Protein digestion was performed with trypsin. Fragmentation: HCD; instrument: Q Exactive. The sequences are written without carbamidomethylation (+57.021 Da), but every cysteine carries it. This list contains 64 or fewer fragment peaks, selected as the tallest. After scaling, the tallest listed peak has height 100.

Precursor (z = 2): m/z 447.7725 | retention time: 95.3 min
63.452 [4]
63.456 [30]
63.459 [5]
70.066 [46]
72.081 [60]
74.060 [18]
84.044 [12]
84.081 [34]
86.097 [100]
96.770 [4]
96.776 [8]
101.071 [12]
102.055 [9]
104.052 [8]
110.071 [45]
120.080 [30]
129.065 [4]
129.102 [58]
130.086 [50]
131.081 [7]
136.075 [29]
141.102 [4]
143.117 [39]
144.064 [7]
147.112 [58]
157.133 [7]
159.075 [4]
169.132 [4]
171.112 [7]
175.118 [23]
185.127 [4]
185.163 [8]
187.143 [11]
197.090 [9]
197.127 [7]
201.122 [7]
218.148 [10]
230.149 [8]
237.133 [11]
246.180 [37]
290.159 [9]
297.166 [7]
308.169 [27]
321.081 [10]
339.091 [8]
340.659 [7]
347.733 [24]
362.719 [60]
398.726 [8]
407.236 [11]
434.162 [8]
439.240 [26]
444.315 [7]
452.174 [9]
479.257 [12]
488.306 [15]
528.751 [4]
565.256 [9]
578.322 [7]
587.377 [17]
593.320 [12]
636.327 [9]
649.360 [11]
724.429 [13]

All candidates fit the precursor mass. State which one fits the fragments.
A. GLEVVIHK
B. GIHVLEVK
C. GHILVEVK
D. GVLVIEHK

Select B (GIHVLEVK).

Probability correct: 0.99
Assigned peaks: 72.08 = immonium V, 84.04 = immonium E-H2O, 84.08 = immonium K-NH3, 86.10 = immonium L/I, 102.06 = immonium E, 110.07 = immonium H, 129.10 = y1-H2O, 130.09 = y1-NH3, 143.12 = a2, 147.11 = y1, 171.11 = b2, 237.13 = internal-HV, 246.18 = y2, 290.16 = b3-H2O, 308.17 = b3, 362.72 = y6²⁺, 407.24 = b4, 479.26 = internal-HVLE, 488.31 = y4, 587.38 = y5, 649.36 = b6, 724.43 = y6